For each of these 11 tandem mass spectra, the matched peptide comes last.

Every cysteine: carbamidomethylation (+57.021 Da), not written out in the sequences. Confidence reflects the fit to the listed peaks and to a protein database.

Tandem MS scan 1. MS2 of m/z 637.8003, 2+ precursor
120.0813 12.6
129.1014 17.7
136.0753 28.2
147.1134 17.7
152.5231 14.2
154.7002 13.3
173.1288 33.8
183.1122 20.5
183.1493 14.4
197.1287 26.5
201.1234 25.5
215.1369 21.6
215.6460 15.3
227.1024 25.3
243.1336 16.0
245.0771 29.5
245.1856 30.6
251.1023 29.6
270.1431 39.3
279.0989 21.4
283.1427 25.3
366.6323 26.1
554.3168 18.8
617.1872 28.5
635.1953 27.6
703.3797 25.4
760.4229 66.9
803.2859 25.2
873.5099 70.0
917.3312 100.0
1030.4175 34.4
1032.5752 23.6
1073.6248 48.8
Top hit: ENM[Oxidation]EDPANIIL
Estimated confidence: probable
PTMs: oxidation on M3; Precursor error: +0.0 ppm; Matched intensity: 25%; Organism: Trichoplusia ni; Neutral mass: 1273.586 Da; Order taken from the database: E1-D5, P6-A7
Annotation:
y2	245.1856
b5-18	617.1872
b5	635.1953
b7	803.2859
b8	917.3312
b9	1030.4175

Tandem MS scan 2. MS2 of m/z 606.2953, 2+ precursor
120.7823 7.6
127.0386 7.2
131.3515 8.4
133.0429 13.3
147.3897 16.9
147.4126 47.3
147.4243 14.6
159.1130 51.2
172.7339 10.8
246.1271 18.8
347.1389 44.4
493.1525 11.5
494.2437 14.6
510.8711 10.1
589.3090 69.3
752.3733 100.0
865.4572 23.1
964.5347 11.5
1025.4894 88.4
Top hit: SVCLYGGGDRK
Estimated confidence: probable
PTMs: only the fixed ones; Precursor error: -0.3 ppm; Matched intensity: 68%; Organism: Trichoplusia ni; Neutral mass: 1210.576 Da; Order taken from the database: S1-V2, G6-K11
Annotation:
immonium C(cam)	133.0429
a2	159.1130
b3	347.1389
y6	589.3090
y7	752.3733
y8	865.4572
y9	1025.4894

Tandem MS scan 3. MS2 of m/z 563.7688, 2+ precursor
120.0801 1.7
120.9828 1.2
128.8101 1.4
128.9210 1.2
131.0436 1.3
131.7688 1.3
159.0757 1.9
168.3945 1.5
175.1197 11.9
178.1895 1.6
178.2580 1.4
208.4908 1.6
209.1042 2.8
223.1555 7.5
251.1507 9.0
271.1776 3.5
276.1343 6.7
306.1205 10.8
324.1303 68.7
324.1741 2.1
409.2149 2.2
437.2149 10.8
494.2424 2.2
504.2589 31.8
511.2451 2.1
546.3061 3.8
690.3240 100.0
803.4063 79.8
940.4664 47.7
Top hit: DAHLGEPTMR
Estimated confidence: secure
PTMs: none; Precursor error: -0.6 ppm; Matched intensity: 91%; Neutral mass: 1125.523 Da; Order taken from the database: D1-A2, G5-E6, P7-M9
Annotation:
a2	159.0757
y1	175.1197
int AH	209.1042
int HL-28	223.1555
int HL	251.1507
b3-18	306.1205
b3	324.1303
b4	437.2149
y4	504.2589
y6	690.3240
y7	803.4063
y8	940.4664

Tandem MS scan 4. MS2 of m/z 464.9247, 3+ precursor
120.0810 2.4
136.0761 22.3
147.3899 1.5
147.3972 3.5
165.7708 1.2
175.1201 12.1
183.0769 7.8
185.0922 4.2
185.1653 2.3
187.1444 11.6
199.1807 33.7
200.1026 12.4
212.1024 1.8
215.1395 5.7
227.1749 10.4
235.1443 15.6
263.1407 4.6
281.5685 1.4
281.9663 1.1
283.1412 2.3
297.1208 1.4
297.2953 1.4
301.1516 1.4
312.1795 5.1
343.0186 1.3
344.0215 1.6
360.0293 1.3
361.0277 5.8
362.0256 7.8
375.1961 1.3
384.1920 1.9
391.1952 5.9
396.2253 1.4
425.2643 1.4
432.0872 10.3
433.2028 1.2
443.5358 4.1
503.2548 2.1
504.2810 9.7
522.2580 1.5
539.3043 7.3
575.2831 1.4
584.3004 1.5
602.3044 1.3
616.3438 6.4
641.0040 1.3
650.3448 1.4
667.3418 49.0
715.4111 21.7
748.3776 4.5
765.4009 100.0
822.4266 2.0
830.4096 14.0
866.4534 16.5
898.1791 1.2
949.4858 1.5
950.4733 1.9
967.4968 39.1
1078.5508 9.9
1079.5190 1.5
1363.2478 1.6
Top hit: LLAQTTPENLHR
Estimated confidence: secure
PTMs: none; Precursor error: +0.1 ppm; Matched intensity: 49%; Neutral mass: 1391.752 Da; Order taken from the database: A3-Q4, P7-E8
Annotation:
y1	175.1201
a2	199.1807
int AQ	200.1026
b2	227.1749
int AQT-18	283.1412
int AQT	301.1516
y2	312.1795
y3	425.2643
y4	539.3043
y10-17(2+)	575.2831
y5-18	650.3448
y6-17	748.3776
y6	765.4009
y7	866.4534
y8-18	949.4858
y8-17	950.4733
y8	967.4968

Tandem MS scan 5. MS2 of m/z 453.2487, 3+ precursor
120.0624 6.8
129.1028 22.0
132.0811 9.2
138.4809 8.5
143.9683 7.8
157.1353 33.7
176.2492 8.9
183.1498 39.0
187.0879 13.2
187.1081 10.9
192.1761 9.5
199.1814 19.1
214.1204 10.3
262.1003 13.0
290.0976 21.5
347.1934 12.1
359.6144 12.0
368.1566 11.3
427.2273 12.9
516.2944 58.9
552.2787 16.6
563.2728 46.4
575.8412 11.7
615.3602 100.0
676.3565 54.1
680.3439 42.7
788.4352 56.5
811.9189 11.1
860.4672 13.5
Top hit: AIGNAAAILTDAEK
Estimated confidence: probable
PTMs: none; Precursor error: -0.5 ppm; Matched intensity: 32%; Neutral mass: 1356.724 Da; Order taken from the database: A1-A5, A7-I8, T10-D11, A12-K14
Annotation:
y1-18	129.1028
a2	157.1353
int AAA	214.1204
y3	347.1934
b5	427.2273
b7-17	552.2787
y5	563.2728
y6	676.3565
y8	860.4672

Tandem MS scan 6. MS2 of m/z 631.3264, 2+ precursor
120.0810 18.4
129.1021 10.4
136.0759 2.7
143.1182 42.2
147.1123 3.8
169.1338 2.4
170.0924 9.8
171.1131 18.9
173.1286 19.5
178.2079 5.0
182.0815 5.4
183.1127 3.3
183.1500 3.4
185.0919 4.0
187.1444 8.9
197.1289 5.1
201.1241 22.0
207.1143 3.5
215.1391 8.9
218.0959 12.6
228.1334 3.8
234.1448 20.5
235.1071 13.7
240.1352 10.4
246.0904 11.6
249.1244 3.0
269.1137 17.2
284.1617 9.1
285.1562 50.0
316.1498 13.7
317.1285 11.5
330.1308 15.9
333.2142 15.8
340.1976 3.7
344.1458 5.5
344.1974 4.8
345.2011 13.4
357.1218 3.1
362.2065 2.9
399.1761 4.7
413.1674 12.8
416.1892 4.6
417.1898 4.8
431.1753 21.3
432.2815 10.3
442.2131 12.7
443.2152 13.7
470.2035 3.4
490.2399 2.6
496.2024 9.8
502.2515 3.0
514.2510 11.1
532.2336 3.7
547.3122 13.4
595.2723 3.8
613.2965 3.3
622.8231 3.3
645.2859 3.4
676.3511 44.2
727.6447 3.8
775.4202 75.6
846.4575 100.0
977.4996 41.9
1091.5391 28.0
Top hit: GLNMAVEDVVSK
Estimated confidence: secure
PTMs: none; Precursor error: -0.1 ppm; Matched intensity: 61%; Organism: Trichoplusia ni; Neutral mass: 1260.638 Da; Order taken from the database: G1-L2
Annotation:
y1-18	129.1021
a2	143.1182
y1	147.1123
b2	171.1131
int NM-28	218.0959
int LN	228.1334
y2	234.1448
int NM	246.0904
b3	285.1562
int NMA	317.1285
y3	333.2142
int VED	344.1458
y4	432.2815
int VEDV	443.2152
b5-17	470.2035
y5	547.3122
y6	676.3511
y7	775.4202
y8	846.4575
y9	977.4996
y10	1091.5391

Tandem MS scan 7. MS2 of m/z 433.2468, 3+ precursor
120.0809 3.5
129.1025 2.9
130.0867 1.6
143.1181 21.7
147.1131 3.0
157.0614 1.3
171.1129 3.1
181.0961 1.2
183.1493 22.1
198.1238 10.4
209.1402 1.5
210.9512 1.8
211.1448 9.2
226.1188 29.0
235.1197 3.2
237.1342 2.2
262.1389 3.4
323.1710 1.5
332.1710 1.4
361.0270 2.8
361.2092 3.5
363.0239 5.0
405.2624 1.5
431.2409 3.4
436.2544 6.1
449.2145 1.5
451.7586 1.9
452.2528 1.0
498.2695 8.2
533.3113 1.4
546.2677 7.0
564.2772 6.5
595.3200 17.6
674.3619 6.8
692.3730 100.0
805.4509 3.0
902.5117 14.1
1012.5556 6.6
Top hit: GLPQPLPPHVDK
Estimated confidence: secure
PTMs: none; Precursor error: -0.3 ppm; Matched intensity: 92%; Organism: Trichoplusia ni; Neutral mass: 1296.719 Da; Order taken from the database: G1-L2, P3-Q4
Annotation:
y1-18	129.1025
y1-17	130.0867
a2	143.1181
y1	147.1131
b2	171.1129
int LP-28	183.1493
int PQ-28	198.1238
int HV-28	209.1402
int LP	211.1448
int PQ	226.1188
int PH	235.1197
int HV	237.1342
y2	262.1389
int PQP	323.1710
int PPH	332.1710
y3	361.2092
int PPHV	431.2409
int LPQP	436.2544
int PHVD	449.2145
y8(2+)	451.7586
y4	498.2695
int PQPLP	533.3113
int PPHVD	546.2677
y5	595.3200
y6-18	674.3619
y6	692.3730
y7	805.4509
y8	902.5117
y9-18	1012.5556

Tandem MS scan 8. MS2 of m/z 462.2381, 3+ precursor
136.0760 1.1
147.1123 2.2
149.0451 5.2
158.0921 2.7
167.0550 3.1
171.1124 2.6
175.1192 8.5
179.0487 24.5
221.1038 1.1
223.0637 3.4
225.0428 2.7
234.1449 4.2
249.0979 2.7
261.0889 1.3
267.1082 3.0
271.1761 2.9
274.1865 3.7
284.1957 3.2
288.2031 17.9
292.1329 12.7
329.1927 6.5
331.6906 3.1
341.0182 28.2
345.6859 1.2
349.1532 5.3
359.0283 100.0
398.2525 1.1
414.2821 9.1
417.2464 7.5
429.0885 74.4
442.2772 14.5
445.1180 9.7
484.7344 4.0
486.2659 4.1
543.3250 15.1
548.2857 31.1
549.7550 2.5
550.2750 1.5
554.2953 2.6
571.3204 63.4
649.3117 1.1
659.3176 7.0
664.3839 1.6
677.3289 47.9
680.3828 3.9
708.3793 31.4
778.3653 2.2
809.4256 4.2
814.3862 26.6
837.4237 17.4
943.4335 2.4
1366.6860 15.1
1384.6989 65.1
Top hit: RATIEHEMELR
Estimated confidence: secure
PTMs: none; Precursor error: -0.3 ppm; Matched intensity: 56%; Neutral mass: 1383.692 Da; Order taken from the database: R1-T3
Annotation:
y1-17	158.0921
y1	175.1192
int EH-18	249.0979
int EM	261.0889
int EH	267.1082
y2-17	271.1761
y2	288.2031
b3	329.1927
b6-18(2+)	345.6859
a4	414.2821
y3	417.2464
b4	442.2772
b8(2+)	484.7344
a5	543.3250
y4	548.2857
b5-17	554.2953
b5	571.3204
y5-18	659.3176
y5	677.3289
a6	680.3828
b6	708.3793
a7	809.4256
y6	814.3862
b7	837.4237
y7	943.4335
p	1384.6989

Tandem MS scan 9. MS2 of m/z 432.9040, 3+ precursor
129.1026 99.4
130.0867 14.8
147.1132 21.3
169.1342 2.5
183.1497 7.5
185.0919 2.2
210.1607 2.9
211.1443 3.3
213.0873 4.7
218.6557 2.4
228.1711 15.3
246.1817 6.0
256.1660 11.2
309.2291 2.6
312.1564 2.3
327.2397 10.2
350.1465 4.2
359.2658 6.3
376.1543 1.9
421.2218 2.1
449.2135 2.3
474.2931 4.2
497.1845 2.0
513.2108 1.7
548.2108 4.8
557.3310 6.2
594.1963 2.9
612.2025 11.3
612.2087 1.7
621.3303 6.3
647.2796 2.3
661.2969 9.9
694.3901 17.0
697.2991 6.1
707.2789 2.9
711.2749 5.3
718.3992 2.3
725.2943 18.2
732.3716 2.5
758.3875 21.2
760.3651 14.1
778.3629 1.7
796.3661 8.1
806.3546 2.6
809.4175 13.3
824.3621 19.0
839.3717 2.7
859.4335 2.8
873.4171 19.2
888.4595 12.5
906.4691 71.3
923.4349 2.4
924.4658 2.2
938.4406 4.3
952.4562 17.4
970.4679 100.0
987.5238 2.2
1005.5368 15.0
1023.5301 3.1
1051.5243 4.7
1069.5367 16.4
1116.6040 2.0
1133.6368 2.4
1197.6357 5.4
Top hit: VKVPDHM[Oxidation]DLVK
Estimated confidence: secure
PTMs: oxidation on M7; Precursor error: -0.5 ppm; Matched intensity: 79%; Organism: Trichoplusia ni; Neutral mass: 1295.690 Da; Order taken from the database: none
Annotation:
y1-18	129.1026
y1-17	130.0867
y1	147.1132
int PD-28	185.0919
b2-18	210.1607
b2-17	211.1443
int PD	213.0873
b2	228.1711
y2	246.1817
b3-18	309.2291
int VPD	312.1564
b3	327.2397
int PDH	350.1465
y3	359.2658
int M[Oxidation]DL	376.1543
int VPDH	449.2135
y4	474.2931
int PDHM[Oxidation]	497.1845
int HM[Oxidation]DL	513.2108
y5-64	557.3310
int PDHM[Oxidation]D	612.2087
y5	621.3303
y6-64	694.3901
int PDHM[Oxidation]DL	725.2943
y6	758.3875
y7-64	809.4175
y7	873.4171
y8-64	906.4691
b8	938.4406
y8-18	952.4562
y8	970.4679
b9-64	987.5238
y9-64	1005.5368
a9	1023.5301
b9	1051.5243
y9	1069.5367
y10-64	1133.6368
y10	1197.6357

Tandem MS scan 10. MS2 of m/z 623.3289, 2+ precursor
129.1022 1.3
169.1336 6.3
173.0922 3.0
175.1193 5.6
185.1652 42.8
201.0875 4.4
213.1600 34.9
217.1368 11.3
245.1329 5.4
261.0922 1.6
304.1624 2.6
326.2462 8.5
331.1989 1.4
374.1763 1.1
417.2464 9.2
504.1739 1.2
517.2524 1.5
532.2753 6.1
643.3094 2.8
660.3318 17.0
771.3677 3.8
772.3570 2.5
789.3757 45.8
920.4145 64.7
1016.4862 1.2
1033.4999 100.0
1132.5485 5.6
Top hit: LVLMEQDLER
Estimated confidence: secure
PTMs: none; Precursor error: -0.2 ppm; Matched intensity: 93%; Neutral mass: 1244.643 Da; Order taken from the database: L1-V2
Annotation:
y1	175.1193
a2	185.1652
b2	213.1600
int LM-28	217.1368
int LM	245.1329
int ME	261.0922
y2	304.1624
b3	326.2462
int LME	374.1763
y3	417.2464
int MEQD	504.1739
y8(2+)	517.2524
y4	532.2753
y5-17	643.3094
y5	660.3318
y6-18	771.3677
y6	789.3757
y7	920.4145
y8	1033.4999

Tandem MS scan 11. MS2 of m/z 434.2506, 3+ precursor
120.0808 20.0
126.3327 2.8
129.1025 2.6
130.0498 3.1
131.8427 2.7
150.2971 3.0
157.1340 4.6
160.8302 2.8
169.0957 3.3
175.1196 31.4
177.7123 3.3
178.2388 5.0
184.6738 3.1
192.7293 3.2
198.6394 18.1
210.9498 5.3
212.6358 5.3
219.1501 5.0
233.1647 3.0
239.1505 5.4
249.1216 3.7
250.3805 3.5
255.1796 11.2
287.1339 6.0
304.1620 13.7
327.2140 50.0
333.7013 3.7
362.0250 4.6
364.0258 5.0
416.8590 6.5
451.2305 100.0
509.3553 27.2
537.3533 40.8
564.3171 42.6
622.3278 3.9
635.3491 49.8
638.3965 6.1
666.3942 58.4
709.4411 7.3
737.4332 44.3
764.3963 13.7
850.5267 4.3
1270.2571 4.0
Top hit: VRAPLEALFER
Estimated confidence: secure
PTMs: none; Precursor error: +0.0 ppm; Matched intensity: 83%; Organism: Trichoplusia ni; Neutral mass: 1299.730 Da; Order taken from the database: V1-A3
Annotation:
b2-17(2+)	120.0808
int AP	169.0957
y1	175.1196
b4(2+)	212.6358
b2-17	239.1505
y2-17	287.1339
y2	304.1620
b3	327.2140
b6(2+)	333.7013
y3	451.2305
a5	509.3553
b5	537.3533
y4	564.3171
y5	635.3491
a6	638.3965
b6	666.3942
a7	709.4411
b7	737.4332
y6	764.3963
b8	850.5267

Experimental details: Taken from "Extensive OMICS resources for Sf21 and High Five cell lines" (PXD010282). Species listed for the study: Spodoptera frugiperda and Trichoplusia ni. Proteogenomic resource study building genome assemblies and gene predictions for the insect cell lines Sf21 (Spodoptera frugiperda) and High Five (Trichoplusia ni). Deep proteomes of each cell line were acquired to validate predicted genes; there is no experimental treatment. The protease used was trypsin. Fragments with a clear isotope pattern were recalculated as singly charged ions.